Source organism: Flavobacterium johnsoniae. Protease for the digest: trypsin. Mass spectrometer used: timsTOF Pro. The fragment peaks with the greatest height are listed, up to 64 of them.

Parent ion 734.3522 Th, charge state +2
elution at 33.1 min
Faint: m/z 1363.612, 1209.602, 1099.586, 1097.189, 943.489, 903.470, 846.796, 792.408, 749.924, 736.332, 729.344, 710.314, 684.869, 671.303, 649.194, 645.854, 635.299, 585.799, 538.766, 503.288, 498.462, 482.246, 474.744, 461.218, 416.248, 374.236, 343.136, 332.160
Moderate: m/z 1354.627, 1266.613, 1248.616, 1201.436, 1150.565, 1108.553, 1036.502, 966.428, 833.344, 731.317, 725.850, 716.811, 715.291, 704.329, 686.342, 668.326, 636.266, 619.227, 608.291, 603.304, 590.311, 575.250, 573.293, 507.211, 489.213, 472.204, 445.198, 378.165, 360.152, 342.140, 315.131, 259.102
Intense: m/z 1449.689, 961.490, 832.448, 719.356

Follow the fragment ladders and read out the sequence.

Precursor m/z 734.3522 at 2+ works out to 1466.690 Da neutral mass.

y ladder, read from the C-terminal end, beginning with water plus a proton (19.018):
y(n) 374.236: +355.218 = an unassigned stretch
y(n) 503.288: +129.052 = E
y(n) 590.311: +87.023 = S
y(n) 719.356: +129.045 = E
y(n) 832.448: +113.092 = L/I
y(n) 961.490: +129.042 = E
y(n) 1108.553: +147.063 = F
y(n) 1209.602: +101.049 = T
y(n) 1266.613: +57.011 = G
From the last y ion to the whole peptide (MH+): 201.08 = a gap (could be N + S, in either order)

b ions: N-terminus first, starting mass one proton (1.007):
b(n) 259.102: +258.095 = perhaps E + E
b(n) 360.152: +101.050 = T
b(n) 507.211: +147.059 = F
b(n) 636.266: +129.055 = E

These steps get as far as {201.08}GTFELESE{355.218}, leaving the gaps open. L stands for leucine or isoleucine, which have the same mass.

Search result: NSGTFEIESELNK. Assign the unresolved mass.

NS accounts for the 201.08 gap (calc. 201.075).
LNK accounts for the 355.218 gap (calc. 355.222).
Calculated mass 1466.689 Da; observed 1466.690 Da.

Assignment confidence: 99%
Ion assignments:
m/z 719.356: y6
m/z 832.448: y7
m/z 961.490: y8
m/z 1108.553: y9
m/z 1266.613: y11
m/z 590.311: y5
m/z 489.213: b5-H2O
m/z 636.266: b6
m/z 1248.616: y11-H2O
m/z 619.227: b6-NH3
m/z 259.102: b3
m/z 360.152: b4
m/z 725.850: parent-NH3++
m/z 342.140: b4-H2O
m/z 573.293: y5-NH3
m/z 668.326: y12-H2O++
m/z 378.165: internal TFE
m/z 507.211: b5
m/z 1209.602: y10
m/z 943.489: y8-H2O
m/z 503.288: y4
m/z 374.236: y3